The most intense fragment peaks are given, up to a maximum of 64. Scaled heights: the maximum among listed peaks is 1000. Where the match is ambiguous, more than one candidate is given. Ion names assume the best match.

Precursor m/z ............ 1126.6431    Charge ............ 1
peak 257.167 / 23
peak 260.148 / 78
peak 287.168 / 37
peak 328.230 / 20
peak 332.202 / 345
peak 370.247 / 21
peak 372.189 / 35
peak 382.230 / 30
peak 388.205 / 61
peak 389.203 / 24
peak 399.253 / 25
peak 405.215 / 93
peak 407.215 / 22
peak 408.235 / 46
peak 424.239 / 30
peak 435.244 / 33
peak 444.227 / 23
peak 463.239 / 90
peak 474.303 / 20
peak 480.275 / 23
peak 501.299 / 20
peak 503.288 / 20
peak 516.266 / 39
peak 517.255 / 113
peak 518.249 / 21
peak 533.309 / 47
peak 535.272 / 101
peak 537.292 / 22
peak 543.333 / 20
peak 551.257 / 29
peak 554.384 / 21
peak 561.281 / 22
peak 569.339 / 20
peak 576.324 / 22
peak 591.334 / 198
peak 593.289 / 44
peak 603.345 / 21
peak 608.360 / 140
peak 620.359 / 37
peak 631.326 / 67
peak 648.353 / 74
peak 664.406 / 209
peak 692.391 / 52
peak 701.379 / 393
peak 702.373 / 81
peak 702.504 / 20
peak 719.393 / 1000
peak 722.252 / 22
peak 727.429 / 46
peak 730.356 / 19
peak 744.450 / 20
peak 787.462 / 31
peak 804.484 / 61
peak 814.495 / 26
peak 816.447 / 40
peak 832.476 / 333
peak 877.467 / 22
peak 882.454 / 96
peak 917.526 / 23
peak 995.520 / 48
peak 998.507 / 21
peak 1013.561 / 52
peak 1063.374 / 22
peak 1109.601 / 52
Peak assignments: {"b6": 719.393, "b6-H2O": 701.379, "b3": 332.202, "b7": 832.476, "y5": 664.406, "b5": 591.334, "internal FMKQ": 535.272, "internal QIY": 405.215, "b4": 463.239, "b6-NH3": 702.373, "internal MK": 260.148, "internal MKQ": 388.205, "a7": 804.484, "prec-NH3": 1109.601, "internal KQIY": 533.309, "a4": 435.244, "internal MKQ M+1": 389.203, "internal FMK": 407.215, "internal KQI": 370.247}
Likeliest peptide: ALFMKQIYL (confident)
Calculated mass: 1125.6256 Da
Mass error: +9.0 ppm
Matched intensity: 67%
Bonds covered: 5 of 8
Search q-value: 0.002
Source protein: Dynein regulatory complex protein 11 (IQCA1, Q86XH1)
Position in protein: 181-189
Species: Homo sapiens

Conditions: Taxon: Homo sapiens. No protease digestion was performed before the peptides were measured. The peptides were measured on timsTOF SCP.